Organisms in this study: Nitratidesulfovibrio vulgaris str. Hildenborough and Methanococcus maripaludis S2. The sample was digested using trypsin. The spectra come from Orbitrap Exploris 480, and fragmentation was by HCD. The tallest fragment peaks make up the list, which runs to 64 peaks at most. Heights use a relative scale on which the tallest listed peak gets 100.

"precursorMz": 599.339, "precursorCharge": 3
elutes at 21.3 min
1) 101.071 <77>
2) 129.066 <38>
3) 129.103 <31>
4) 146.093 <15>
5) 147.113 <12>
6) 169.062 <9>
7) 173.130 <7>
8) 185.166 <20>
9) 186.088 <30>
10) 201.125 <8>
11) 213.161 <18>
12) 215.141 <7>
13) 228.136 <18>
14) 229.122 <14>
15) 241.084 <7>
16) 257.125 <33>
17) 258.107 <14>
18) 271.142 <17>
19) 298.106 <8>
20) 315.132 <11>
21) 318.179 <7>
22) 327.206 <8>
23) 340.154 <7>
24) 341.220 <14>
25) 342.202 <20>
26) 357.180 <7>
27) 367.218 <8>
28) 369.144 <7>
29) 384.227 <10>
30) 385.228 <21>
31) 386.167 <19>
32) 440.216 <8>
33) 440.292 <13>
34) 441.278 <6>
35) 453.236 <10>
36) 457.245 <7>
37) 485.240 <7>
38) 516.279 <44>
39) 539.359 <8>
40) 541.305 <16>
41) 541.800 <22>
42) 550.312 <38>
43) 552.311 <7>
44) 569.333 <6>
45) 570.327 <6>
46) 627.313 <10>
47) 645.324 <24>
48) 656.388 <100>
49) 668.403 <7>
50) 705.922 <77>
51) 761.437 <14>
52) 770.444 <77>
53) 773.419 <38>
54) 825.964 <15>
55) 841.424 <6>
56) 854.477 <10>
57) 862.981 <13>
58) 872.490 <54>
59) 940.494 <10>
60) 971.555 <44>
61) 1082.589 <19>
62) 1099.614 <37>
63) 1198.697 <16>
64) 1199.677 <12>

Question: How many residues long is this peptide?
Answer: It contains 17 residues.

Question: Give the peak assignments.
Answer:
m/z 101.071: a2
m/z 129.066: b2
m/z 129.103: y1-H2O
m/z 147.113: y1
m/z 185.166: internal VL-CO
m/z 186.088: internal GQ
m/z 213.161: internal VL
m/z 228.136: internal VQ
m/z 257.125: b3
m/z 258.107: internal QE
m/z 315.132: internal GQE
m/z 318.179: y3
m/z 327.206: internal VQV
m/z 341.220: internal LVQ
m/z 342.202: internal EVL
m/z 357.180: internal QEV
m/z 369.144: b4-NH3
m/z 386.167: b4
m/z 440.292: internal VLVQ
m/z 457.245: a5
m/z 485.240: b5
m/z 516.279: y5
m/z 541.305: y10-H2O(2+)
m/z 541.800: y10-NH3(2+)
m/z 550.312: y10(2+)
m/z 627.313: y6-H2O
m/z 645.324: y6
m/z 656.388: y12(2+)
m/z 705.922: y13(2+)
m/z 761.437: y14-H2O(2+)
m/z 770.444: y14(2+)
m/z 773.419: y7
m/z 825.964: y15-NH3(2+)
m/z 854.477: y8-H2O
m/z 862.981: y16(2+)
m/z 872.490: y8
m/z 971.555: y9
m/z 1082.589: y10-NH3
m/z 1099.614: y10

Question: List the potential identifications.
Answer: AGQEVLVQVVKEPTGNK
Probability: 0.99

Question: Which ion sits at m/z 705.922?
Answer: m/z 705.922 represents y13(2+), namely the last 13 residues (VLVQVVKEPTGNK), charge 2+.

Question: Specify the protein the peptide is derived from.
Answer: Ribonuclease G (DVU_3055, Q726Q1, Nitratidesulfovibrio vulgaris), residues 106 to 122.